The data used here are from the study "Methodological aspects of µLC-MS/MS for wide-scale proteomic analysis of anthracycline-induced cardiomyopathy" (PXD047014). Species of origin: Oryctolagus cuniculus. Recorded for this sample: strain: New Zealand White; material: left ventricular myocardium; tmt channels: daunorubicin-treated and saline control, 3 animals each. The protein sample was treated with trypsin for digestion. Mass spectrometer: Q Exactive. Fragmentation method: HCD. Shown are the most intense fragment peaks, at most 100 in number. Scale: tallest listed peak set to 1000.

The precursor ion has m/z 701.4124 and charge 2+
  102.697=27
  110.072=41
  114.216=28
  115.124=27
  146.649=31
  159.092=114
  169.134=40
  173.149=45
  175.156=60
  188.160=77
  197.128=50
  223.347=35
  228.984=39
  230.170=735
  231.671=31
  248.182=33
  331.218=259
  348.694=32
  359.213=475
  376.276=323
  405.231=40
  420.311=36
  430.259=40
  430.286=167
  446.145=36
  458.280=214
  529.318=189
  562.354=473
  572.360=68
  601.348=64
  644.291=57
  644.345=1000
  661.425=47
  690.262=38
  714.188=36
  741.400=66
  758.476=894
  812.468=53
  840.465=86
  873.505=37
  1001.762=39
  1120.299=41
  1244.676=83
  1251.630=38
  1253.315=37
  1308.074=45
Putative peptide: [TMT6plex]-EVADPVWK[TMT6plex]
P(correct): 99%
Mods: a TMT 6/10/11-plex tag on the N-terminus and a TMT 6/10/11-plex tag on K8
Chemical formula: C60[13C]8H106N12[15N]2O17
Theoretical neutral mass: 1400.8069 Da
Precursor error: +2.4 ppm
Bonds covered: 7 of 7
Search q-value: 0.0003
Interpreted peaks: {"159.092": "immonium W", "169.134": "PV-CO internal", "197.128": "PV internal", "230.170": "tag ion", "331.218": "a1", "359.213": "b1", "376.276": "y1", "430.286": "a2", "458.280": "b2", "529.318": "b3", "562.354": "y2", "644.345": "b4", "661.425": "y3", "741.400": "b5", "758.476": "y4", "812.468": "a6", "840.465": "b6", "873.505": "y5"}